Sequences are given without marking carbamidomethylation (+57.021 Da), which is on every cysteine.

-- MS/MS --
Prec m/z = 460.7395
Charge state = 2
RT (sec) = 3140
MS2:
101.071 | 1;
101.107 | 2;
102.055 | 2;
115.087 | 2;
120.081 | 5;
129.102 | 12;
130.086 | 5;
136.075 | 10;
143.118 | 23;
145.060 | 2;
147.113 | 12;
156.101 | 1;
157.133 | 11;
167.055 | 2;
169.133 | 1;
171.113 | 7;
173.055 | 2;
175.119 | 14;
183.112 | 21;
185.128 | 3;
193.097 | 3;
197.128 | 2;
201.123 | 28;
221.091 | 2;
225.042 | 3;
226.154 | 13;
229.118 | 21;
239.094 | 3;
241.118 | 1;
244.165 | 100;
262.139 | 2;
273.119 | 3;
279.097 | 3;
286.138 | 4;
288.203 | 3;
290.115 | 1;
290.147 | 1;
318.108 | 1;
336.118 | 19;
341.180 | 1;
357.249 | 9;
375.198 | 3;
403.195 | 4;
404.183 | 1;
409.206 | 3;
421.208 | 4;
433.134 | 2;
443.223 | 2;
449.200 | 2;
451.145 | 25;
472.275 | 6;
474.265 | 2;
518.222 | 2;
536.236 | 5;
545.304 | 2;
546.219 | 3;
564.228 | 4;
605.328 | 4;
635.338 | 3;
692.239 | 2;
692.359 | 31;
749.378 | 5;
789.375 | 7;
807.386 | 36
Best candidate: LDGYDIPK, 99%
Modified residues: none | Calculated mass: 919.4651 Da | Precursor error: -0.7 ppm | Intensity explained: 72% | Protein: Cytochrome P450 (AXG93_3218s1280, A0A176WJC2) | Location: 400-407 | Protein's organism: Marchantia polymorpha
Ion assignments:
ion	m/z
imm K	101.107
y1-18	129.102
y1-17	130.086
imm Y	136.075
internal DG-28	145.060
y1	147.113
internal DG	173.055
internal GY-28	193.097
a2	201.123
internal GY	221.091
y2-18	226.154
b2	229.118
y2	244.165
internal YD	279.097
b3	286.138
internal DGY	336.118
y3	357.249
a4	421.208
b4	449.200
internal DGYD	451.145
y4	472.275
a5	536.236
b5-18	546.219
b5	564.228
y5	635.338
y6	692.359
y7-18	789.375
y7	807.386

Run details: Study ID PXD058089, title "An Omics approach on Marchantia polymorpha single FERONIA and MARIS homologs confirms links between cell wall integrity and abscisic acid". Organism: Marchantia polymorpha. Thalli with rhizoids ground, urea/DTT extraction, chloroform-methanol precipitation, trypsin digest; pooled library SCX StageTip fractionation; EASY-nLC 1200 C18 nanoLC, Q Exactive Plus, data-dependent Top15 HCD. Experimental condition: run type: fraction series; material: thallus with rhizoids; pooled conditions: Tak-1, Tak-2, Mpfer-1, Mpmri-1; extract: strong cation exchange fractionation; fraction: SCX fraction 5. The proteins had been digested by trypsin. Instrument: Q Exactive Plus; fragmentation: HCD.